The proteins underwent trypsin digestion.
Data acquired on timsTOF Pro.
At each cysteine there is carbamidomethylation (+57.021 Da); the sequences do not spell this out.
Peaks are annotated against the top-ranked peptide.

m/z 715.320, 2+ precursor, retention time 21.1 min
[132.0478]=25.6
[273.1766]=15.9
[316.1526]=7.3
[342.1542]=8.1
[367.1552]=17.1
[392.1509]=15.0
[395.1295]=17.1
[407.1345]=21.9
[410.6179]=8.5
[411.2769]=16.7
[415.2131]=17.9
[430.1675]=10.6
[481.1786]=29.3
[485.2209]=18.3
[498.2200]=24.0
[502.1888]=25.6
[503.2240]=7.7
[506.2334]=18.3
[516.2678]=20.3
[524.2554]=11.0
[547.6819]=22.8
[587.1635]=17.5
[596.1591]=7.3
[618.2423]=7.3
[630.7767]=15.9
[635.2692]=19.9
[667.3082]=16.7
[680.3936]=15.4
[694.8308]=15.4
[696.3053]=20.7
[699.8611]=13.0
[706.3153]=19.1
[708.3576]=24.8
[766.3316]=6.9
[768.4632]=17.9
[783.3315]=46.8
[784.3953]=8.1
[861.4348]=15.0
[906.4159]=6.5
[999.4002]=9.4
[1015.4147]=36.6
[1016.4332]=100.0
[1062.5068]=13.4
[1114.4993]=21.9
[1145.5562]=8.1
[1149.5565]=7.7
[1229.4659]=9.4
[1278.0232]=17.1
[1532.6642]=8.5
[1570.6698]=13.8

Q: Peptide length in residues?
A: Its length is 13 residues.

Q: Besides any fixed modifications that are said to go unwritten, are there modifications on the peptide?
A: The answer is no.

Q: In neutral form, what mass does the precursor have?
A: 1428.625 Da, calculated as (m/z − 1.00728) × 2.

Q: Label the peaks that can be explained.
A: 316.1526: b3; 415.2131: b4; 516.2678: b5; 524.2554: y4; 696.3053: y6; 706.3153: prec-H2O++; 783.3315: y7; 1015.4147: y9; 1114.4993: y10

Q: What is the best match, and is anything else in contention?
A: DTVVTMSGDDHPR (high)

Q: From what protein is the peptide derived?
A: Low-density lipoprotein receptor-related protein 1 isoform X1 (lrp1aa, A0A6P6MJI0, Carassius auratus), residues 2341 to 2353; number of other genes with the same peptide: 56.

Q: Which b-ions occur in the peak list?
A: b3, b4 and b5.